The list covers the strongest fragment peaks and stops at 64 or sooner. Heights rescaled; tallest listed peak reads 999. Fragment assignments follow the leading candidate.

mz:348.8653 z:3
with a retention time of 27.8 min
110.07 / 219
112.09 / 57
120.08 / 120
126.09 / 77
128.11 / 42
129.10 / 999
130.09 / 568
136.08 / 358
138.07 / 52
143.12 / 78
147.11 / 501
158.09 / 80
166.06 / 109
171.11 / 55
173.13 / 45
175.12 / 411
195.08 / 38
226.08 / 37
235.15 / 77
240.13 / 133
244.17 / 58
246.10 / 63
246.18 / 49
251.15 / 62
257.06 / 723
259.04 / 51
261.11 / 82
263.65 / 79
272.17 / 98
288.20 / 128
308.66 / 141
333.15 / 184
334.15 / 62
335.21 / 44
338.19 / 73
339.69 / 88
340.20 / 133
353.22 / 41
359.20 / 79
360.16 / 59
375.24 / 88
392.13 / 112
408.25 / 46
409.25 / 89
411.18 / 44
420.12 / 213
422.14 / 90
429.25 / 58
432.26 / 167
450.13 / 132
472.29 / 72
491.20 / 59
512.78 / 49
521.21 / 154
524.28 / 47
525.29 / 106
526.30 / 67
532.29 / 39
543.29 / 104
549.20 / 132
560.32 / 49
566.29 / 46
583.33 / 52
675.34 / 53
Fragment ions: immonium R-NH3 112.09; b2-H2O++ 120.08; y1-NH3 158.09; y1 175.12; b2-NH3 240.13; y2 288.20; b3-NH3 353.22; y3 375.24; y4 432.26; y5-NH3 543.29; y5 560.32; y6 675.34
Top hit: QKIDQGSLR 99%
Theoretical neutral mass: 1043.5724 Da | Error: +1.6 ppm | Source protein: Poly [ADP-ribose] polymerase (A0A8R1WHG7) | Organism: Bombyx mori | Neutral mass: 1043.574 Da

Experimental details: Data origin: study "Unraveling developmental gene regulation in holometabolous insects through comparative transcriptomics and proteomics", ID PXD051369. The sample was obtained from Bombyx mori. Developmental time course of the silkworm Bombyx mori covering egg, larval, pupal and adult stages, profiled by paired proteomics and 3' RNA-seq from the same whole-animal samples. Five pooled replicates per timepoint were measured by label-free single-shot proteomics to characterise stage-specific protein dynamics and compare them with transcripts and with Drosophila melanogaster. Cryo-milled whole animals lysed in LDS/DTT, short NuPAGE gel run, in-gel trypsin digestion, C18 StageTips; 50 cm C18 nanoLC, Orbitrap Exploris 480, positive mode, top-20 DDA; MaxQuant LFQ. Sample details: material: whole animal; time: pupa, day 3 post-pupation; stage: pupa. Protease for the digest: trypsin. Which instrument and fragmentation? Orbitrap Exploris 480 and HCD.